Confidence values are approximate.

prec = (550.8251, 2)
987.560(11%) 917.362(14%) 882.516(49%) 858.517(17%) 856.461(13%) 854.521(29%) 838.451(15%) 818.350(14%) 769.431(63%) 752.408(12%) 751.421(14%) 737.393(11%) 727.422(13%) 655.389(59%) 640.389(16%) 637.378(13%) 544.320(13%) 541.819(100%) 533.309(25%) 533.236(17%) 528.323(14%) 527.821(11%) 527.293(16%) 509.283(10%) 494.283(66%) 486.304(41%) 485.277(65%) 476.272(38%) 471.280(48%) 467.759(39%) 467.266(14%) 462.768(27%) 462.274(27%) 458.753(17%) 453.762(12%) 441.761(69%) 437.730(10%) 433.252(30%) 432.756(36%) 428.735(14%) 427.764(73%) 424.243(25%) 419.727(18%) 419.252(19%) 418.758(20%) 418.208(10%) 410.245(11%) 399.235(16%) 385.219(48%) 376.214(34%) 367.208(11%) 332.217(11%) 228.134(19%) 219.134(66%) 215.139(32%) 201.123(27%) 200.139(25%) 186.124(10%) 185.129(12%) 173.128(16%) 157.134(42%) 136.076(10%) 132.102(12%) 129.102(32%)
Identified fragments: 132.102 is y1, 200.139 is internal NL-CO, 201.123 is y2-H2O, 215.139 is a2, 219.134 is y2, 228.134 is internal NL, 332.217 is y3, 376.214 is b6-H2O(2+), 385.219 is b6(2+), 399.235 is b3, 432.756 is b7-H2O(2+), 433.252 is b7-NH3(2+), 441.761 is b7(2+), 476.272 is b8-H2O(2+), 485.277 is b8(2+), 486.304 is y8(2+), 509.283 is b4-H2O, 527.293 is b4, 541.819 is parent-H2O(2+), 637.378 is b5-H2O, 655.389 is b5, 751.421 is b6-H2O, 752.408 is b6-NH3, 769.431 is b6, 854.521 is a7, 858.517 is y7, 882.516 is b7
First choice: EIRQKNLSL (prob. 99%)
Calculated monoisotopic mass: 1099.6350 Da
Mass error: +0.6 ppm
Taxon: Homo sapiens

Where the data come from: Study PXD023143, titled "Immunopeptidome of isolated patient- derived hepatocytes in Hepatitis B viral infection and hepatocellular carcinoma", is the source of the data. The specimen is from Homo sapiens. Sample conditions: extract: HLA-I bound peptides (immunoprecipitation). Data were acquired on peptides that had not been treated with a protease. Run on Orbitrap Fusion Lumos, fragmented with HCD.